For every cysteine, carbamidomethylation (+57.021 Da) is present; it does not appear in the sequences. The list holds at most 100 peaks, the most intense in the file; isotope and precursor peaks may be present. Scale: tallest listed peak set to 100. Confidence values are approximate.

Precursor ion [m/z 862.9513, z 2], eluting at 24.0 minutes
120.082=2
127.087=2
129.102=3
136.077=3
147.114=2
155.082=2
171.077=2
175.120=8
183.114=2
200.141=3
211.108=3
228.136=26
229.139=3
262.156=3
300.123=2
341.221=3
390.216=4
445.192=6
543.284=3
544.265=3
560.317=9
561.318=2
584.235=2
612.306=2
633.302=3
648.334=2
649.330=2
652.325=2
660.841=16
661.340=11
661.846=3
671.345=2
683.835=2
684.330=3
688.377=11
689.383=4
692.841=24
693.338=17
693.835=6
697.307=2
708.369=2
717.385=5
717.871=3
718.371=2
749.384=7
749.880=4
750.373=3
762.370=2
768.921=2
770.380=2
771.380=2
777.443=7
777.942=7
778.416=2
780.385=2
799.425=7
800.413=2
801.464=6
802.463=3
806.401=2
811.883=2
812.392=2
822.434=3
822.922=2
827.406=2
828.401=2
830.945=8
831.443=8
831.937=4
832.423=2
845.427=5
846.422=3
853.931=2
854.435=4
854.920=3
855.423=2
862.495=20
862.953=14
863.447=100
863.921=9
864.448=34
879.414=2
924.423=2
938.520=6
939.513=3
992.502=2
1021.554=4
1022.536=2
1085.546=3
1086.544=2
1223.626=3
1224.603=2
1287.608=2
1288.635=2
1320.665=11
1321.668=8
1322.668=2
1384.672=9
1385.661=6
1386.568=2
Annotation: 175.120 [y1 +R], 262.156 [y2 +S], 390.216 [y3 +Q], 560.317 [y5 +GL], 688.377 [y6 +Q], 801.464 [y7 +I], 938.520 [y8 +H], 1085.546 [y9 +M[+15.9949]], 543.284 [y9²⁺], 1287.608 [y11 +SD], 1384.672 [y12 +P], 692.841 [y12²⁺], 749.384 [y13²⁺ +L], 806.401 [y14²⁺ +N], 228.136 [b2 +LN], 341.221 [b3 +L], 924.423 [b8], 671.345 [y6-NH3], 1021.554 [y9-CH4SO], 1223.626 [y11-CH4SO], 1320.665 [y12-CH4SO], 660.841 [y12-CH4SO²⁺], 683.835 [y12-H2O²⁺], 684.330 [y12-NH3²⁺], 717.385 [y13-CH4SO²⁺], 211.108 [b2-NH3], 200.141 [a2], 830.945 [precursor-CH4SO²⁺], 853.931 [precursor-H2O²⁺], 854.435 [precursor-NH3²⁺], 300.123 [int. PSD], 229.139 [b2+i], 561.318 [y5+i], 661.340 [y12-CH4SO²⁺+i], 661.846 [y12-CH4SO²⁺+2i], 689.383 [y6+i], 693.338 [y12²⁺+i], 693.835 [y12²⁺+2i], 749.880 [y13²⁺+i], 802.463 [y7+i], 831.443 [precursor-CH4SO²⁺+i], 1086.544 [y9+i], 1321.668 [y12-CH4SO+i], 1322.668 [y12-CH4SO+2i]
Matches:
* LNLPSDM[+15.9949]HIQGLQSR (99%)
Elemental formula: C72H121N23O24S
Taxon: Homo sapiens

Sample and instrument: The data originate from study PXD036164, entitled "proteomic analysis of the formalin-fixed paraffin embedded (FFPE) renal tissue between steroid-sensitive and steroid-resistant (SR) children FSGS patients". Sampled organism(s): Homo sapiens. Conditions of this sample: material: kidney biopsy, formalin-fixed paraffin-embedded; clinical group: focal segmental glomerulosclerosis (children). Digestion protease: trypsin. Data were collected with HCD fragmentation on Q Exactive HF.